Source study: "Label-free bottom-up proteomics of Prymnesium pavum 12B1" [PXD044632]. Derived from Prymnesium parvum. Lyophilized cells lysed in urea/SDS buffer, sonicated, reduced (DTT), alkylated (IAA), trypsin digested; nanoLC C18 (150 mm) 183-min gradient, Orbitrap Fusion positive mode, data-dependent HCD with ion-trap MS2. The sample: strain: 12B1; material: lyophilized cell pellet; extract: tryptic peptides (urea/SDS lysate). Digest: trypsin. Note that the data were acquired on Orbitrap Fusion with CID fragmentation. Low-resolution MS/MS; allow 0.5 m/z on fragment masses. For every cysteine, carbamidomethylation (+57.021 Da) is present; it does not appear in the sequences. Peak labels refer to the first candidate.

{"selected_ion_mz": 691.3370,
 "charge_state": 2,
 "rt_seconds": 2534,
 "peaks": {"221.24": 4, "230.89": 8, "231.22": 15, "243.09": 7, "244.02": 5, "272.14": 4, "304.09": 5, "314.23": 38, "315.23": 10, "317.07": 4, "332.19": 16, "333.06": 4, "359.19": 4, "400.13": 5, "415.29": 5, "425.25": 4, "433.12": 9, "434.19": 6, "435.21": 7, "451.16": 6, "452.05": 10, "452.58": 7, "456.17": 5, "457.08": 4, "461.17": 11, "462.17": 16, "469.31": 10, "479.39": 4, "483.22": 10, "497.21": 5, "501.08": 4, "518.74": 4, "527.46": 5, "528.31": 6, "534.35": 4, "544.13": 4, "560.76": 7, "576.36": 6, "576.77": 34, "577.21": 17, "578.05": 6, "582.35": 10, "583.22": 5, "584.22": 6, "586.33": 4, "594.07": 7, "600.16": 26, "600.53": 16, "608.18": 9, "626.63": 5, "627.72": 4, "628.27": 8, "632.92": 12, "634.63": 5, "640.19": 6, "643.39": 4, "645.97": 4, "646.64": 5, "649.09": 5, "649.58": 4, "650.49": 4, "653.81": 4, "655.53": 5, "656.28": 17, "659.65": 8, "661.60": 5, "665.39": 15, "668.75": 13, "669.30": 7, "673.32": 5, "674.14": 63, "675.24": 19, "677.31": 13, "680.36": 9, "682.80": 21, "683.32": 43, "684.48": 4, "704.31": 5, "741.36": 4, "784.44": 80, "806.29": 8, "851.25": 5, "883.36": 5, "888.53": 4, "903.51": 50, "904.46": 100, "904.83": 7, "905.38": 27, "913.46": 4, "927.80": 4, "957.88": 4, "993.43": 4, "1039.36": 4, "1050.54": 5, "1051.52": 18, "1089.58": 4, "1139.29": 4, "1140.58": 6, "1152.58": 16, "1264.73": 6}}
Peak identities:
677.31,y5
903.51,y7 +PE
1050.54,y8 +F
576.77,y9^2 +T
231.22,b2 +TE
332.19,b3 +T
479.39,b4 +F
314.23,b3-H2O
461.17,b4-H2O
451.16,a4
683.32,precursor-NH3^2
Top candidate: TETFPEYNRPK (prob. 0.99)
PTMs: none | Theoretical neutral mass: 1380.6674 Da | Precursor error: -5.7 ppm | Taxon: Prymnesium parvum | Order taken from the database: T1-E2, P5-E6, Y7-K11